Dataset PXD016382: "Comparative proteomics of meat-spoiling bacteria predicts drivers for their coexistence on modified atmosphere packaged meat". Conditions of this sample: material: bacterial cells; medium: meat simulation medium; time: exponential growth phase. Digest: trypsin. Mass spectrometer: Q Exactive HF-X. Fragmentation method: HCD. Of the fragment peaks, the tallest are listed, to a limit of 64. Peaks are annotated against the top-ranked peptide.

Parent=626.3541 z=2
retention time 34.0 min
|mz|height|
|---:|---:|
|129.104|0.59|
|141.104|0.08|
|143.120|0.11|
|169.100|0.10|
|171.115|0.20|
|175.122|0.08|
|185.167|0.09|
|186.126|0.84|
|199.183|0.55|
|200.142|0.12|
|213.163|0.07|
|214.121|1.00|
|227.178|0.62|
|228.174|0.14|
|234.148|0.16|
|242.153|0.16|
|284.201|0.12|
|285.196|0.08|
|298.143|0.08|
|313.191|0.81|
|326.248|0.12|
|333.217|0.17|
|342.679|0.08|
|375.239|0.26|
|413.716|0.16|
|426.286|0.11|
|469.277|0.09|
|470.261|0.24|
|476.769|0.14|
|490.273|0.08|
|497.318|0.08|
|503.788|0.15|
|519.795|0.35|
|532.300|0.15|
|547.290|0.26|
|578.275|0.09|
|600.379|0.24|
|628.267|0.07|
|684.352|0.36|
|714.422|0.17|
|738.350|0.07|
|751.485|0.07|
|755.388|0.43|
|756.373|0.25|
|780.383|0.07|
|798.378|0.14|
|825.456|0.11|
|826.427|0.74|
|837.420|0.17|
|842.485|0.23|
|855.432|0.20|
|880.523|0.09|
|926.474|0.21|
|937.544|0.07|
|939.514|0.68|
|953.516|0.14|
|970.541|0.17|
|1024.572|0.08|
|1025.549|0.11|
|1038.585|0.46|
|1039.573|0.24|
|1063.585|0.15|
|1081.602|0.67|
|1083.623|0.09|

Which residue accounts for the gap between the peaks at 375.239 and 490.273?
The interval measures 115.034 and matches asparagine (N) with deamidation, residue mass 115.027.

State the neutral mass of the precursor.
By the relation M = (m/z − 1.00728) × 2, M is 1250.694 Da.

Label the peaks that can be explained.
  175.122 y1
  375.239 y3
  490.273 y4
  547.290 y5
  684.352 y6
  342.679 y6²⁺
  755.388 y7
  826.427 y8
  413.716 y8²⁺
  939.514 y9
  470.261 y9²⁺
  1038.585 y10
  519.795 y10²⁺
  214.121 b2
  313.191 b3
  497.318 b5
  186.126 a2
  285.196 a3
  185.167 VI-CO internal
  213.163 VI internal
  284.201 VIA internal

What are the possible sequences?
NVVIAAHGN(+0.98)SLR [0.98]